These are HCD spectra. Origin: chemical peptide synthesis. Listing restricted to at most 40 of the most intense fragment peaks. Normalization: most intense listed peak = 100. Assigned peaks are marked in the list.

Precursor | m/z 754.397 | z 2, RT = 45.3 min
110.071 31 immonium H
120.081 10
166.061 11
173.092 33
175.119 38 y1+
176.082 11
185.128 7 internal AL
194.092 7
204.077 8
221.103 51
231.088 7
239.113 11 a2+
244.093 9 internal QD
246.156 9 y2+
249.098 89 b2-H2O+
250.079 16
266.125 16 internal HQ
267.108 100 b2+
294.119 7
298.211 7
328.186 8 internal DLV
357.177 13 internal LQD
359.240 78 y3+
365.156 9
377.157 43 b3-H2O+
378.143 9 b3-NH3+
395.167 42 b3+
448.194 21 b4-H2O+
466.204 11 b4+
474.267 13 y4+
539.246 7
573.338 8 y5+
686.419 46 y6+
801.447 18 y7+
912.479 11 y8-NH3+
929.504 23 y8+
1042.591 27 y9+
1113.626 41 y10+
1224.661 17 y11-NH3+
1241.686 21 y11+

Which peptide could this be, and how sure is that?
EHQALQDLVDLAR, probability 99%